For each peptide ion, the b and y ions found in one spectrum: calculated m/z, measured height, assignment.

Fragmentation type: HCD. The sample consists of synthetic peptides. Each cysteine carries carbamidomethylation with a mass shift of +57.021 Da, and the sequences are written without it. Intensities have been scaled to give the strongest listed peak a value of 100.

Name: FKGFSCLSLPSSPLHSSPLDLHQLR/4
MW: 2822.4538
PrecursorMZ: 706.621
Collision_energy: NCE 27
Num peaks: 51
175.12 4 y1
276.17 7 b2
277.16 3 y4++
288.20 2 y2
333.19 1 b3
333.71 17 y5++
364.17 1 b6++
416.26 5 y3
420.71 1 b7++
434.90 3 y11+++
464.22 4 b8++
480.26 2 b4
496.29 4 y8++
504.95 5 y13+++
520.77 2 b9++
533.96 2 y14+++
539.80 2 y9++
553.32 5 y4
567.29 1 b5
583.32 4 y10++
595.32 49 y16+++
633.01 4 y17+++
651.85 9 y11++
656.32 1 b12++
662.03 1 y18+++
666.40 5 y5
708.39 1 y12++
727.32 5 b6
756.92 15 y13++
781.43 3 y6
800.43 7 y14++
803.41 2 b22+++
829.92 2 b15++
840.41 4 b7
843.95 10 y15++
850.10 4 y23+++
873.44 1 b16++
892.48 100 y16++
927.44 14 b8
949.02 7 y17++
991.57 4 y8
992.53 12 y18++
1040.52 13 b9
1049.08 3 y19++
1078.60 2 y9
1079.54 6 b20++
1136.08 1 b21++
1137.58 1 b10
1165.63 4 y10
1172.61 1 y21++
1302.69 1 y11

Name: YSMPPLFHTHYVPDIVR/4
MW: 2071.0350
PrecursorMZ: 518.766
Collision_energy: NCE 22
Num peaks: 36
175.12 1 y1
251.10 23 b2
274.19 1 y2
300.18 65 y5++
349.71 2 y6++
382.14 1 b3
387.27 5 y3
404.53 1 b10+++
431.25 1 y7++
458.88 13 b11+++
461.91 1 y11+++
479.20 1 b4
487.23 1 b8++
491.90 29 b12+++
499.61 1 y12+++
499.77 1 y8++
502.30 4 y4
531.96 4 y13+++
550.30 2 y9++
564.31 100 y14+++
576.25 1 b5
599.35 75 y5
606.29 13 b10++
607.99 34 y15+++
618.83 2 y10++
637.00 8 y16+++
687.82 23 b11++
689.33 3 b6
692.36 3 y11++
698.42 3 y6
737.35 13 b12++
748.90 1 y12++
797.43 15 y13++
843.39 1 b14++
845.96 16 y14++
861.48 1 y7

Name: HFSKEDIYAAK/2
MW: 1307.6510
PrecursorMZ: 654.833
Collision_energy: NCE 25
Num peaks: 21
147.11 14 y1
218.15 20 y2
285.13 100 b2
289.19 13 y3
372.17 7 b3
452.25 9 y4
500.26 7 b4
546.26 10 b9++
565.33 17 y5
581.78 17 b10++
586.30 44 y10++
680.36 5 y6
744.33 16 b6
809.40 11 y7
857.42 5 b7
937.50 10 y8
1020.48 11 b8
1024.53 97 y9
1091.52 13 b9
1162.55 11 b10
1171.60 30 y10

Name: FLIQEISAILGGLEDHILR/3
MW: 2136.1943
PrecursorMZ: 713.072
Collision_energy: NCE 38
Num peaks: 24
175.12 28 y1
261.16 12 b2
269.68 6 y4++
288.20 14 y2
327.19 5 y5++
374.24 5 b3
391.71 4 y6++
401.29 12 y3
448.25 6 y7++
476.76 8 y8++
505.27 19 y9++
538.35 74 y4
561.82 12 y10++
618.36 2 y11++
653.37 22 y5
782.42 26 y6
895.50 9 y7
952.52 22 y8
1009.54 100 y9
1122.63 48 y10
1235.71 9 y11
1242.71 2 b12
1306.75 4 y12
1393.78 9 y13

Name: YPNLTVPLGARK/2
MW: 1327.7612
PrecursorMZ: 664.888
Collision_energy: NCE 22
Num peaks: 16
147.11 4 y1
261.12 14 b2
303.21 4 y2
375.17 11 b3
431.27 6 y4
488.25 33 b4
534.83 26 y10++
583.36 73 y11++
589.30 13 b5
591.84 7 b11++
641.41 100 y6
688.37 35 b6
740.48 26 y7
841.53 49 y8
954.61 10 y9
1068.65 21 y10

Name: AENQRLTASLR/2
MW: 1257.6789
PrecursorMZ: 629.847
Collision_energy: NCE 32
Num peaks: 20
175.12 93 y1
201.09 21 b2
288.20 49 y2
315.13 8 b3
375.24 14 y3
408.76 5 y7++
443.19 5 b4
446.27 18 y4
472.79 9 y8++
486.25 3 b9++
529.81 100 y9++
547.32 42 y5
594.33 2 y10++
599.29 17 b5
660.40 51 y6
712.37 5 b6
813.42 12 b7
884.46 18 b8
971.49 25 b9
1084.57 34 b10